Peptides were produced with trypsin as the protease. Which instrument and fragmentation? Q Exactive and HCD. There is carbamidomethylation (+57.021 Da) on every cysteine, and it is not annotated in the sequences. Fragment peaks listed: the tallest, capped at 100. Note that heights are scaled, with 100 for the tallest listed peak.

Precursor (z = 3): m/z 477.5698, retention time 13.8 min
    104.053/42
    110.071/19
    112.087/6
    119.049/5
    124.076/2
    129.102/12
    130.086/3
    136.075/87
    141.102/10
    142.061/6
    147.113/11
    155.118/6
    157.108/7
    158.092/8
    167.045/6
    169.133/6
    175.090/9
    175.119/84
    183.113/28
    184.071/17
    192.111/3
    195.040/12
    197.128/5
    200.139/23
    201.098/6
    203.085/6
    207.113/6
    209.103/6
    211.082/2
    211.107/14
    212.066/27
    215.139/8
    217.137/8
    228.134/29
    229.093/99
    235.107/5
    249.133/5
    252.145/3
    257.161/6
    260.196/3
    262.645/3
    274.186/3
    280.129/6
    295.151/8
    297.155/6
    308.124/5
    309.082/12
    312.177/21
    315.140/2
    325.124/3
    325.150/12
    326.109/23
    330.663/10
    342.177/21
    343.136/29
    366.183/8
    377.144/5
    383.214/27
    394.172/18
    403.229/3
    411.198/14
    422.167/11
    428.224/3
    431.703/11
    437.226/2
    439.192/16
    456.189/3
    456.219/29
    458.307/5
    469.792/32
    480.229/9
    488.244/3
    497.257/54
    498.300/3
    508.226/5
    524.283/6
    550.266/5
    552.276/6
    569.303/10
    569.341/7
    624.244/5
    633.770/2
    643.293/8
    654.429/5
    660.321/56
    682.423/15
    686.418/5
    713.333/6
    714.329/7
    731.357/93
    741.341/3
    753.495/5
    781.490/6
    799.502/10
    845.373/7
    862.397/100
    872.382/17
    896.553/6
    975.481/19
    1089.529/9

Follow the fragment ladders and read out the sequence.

The precursor appears at m/z 477.5698 with charge 3+; its neutral mass is 1429.688 Da.

Start at 19.018 (water plus a proton) and follow the y series from the C-terminus:
y1 175.119: +156.101 = R
y2 312.177: +137.058 = H
y3 383.214: +71.037 = A
y4 497.257: +114.043 = N
y5 660.321: +163.064 = Y
y6 731.357: +71.036 = A
y7 862.397: +131.040 = M
y8 975.481: +113.084 = L/I
y9 1089.529: +114.048 = N
How far from the last y ion to MH+? 341.17 = an unassigned stretch

Start at 1.007 (a proton) and follow the b series from the N-terminus:
b2 228.134: +227.127 = a gap that could be A + R, or L/I + N, or Q + V
b3 342.177: +114.043 = N
b4 456.219: +114.042 = N
b5 569.303: +113.084 = L/I

These steps get as far as [227.127]NNLMAYNAHR, leaving the gaps open. L is written for L/I.

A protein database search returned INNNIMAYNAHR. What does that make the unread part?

227.127: IN, 227.127 by calculation
Calculated mass 1429.688 Da; observed 1429.688 Da.

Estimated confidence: confident, 99%
Assignments:
  862.397 y7
  229.093 NN internal
  731.357 y6
  136.075 imm(Y)
  175.119 y1
  660.321 y5
  497.257 y4
  104.053 imm(M)
  228.134 b2
  456.219 b4
  343.136 NNN internal
  383.214 y3
  200.139 a2
  342.177 b3
  312.177 y2
  110.071 imm(H)
  975.481 y8
  439.192 b4-17
  211.107 b2-17
  325.150 b3-17
  431.703 y7^2
  569.303 b5
  330.663 y5^2
  175.090 MA-28 internal
  480.229 y4-17
  1089.529 y9
  158.092 y1-17
  366.183 y6^2
  295.151 y2-17
  643.293 y5-17
  714.329 y6-17
  157.108 y1-18
  845.373 y7-17
  207.113 AY-28 internal
  203.085 MA internal
  209.103 AH internal
  552.276 b5-17
  112.087 imm(R-17)
  201.098 NN-28 internal
  249.133 y4^2
  235.107 AY internal
  488.244 y8^2
  428.224 a4
  192.111 y3^2
Probable co-eluting peptide: RIVEAIVR [z=2] - y2 274.186, y4 458.307, b4 498.300, b5 569.341, b6 682.423, y6 686.418, b7 781.490, y7 799.502